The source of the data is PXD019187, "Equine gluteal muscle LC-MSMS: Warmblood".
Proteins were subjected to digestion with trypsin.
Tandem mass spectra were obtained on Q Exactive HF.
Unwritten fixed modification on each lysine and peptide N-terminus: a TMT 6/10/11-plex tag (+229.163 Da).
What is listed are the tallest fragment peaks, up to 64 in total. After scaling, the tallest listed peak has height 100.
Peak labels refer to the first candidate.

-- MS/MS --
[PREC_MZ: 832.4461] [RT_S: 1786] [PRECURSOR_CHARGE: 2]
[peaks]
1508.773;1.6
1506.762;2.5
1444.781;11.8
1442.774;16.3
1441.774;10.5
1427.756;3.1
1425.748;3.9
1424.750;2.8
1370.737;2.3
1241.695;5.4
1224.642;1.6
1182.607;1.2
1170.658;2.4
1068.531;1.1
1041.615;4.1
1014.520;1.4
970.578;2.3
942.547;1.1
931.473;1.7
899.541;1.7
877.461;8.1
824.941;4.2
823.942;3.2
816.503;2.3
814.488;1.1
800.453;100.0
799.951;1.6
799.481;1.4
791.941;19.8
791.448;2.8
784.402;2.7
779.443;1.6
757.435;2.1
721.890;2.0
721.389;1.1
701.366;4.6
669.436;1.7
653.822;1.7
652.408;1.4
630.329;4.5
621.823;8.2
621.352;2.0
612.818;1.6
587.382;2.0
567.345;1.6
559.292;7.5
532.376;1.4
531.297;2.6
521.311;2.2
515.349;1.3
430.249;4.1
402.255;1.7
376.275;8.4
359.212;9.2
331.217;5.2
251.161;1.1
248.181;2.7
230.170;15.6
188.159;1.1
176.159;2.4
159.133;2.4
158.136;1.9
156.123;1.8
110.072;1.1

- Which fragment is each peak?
  precursor-64^2+ = 800.453, tag ion = 230.170, b1 = 359.212, y1 = 376.275, b3 = 559.292, y9-64 = 1241.695, a1 = 331.217, b5 = 701.366, b4 = 630.329, b2 = 430.249, y7-64 = 1041.615, precursor-17^2+ = 823.942, b6-64 = 784.402, a3 = 531.297, y8-64 = 1170.658, y6-64 = 970.578, y4 = 816.503, b7-64 = 931.473, a2 = 402.255, y3 = 669.436, y5-64 = 899.541, y3-17 = 652.408, y4-17 = 799.481, y2 = 532.376, y2-17 = 515.349, imm H = 110.072, b8-64 = 1068.531

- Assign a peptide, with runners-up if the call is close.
  EAEAAM(ox)FHRK
Probability: 99%

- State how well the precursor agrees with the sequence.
  The expected m/z is 832.4532, making the error -8.5 ppm.

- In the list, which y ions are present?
  y1, y2, y3 and y4.

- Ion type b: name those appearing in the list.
  b1, b2, b3, b4 and b5.

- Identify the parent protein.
  Pyruvate kinase (PKM, A0A5F5PZ03), residues 450 to 459.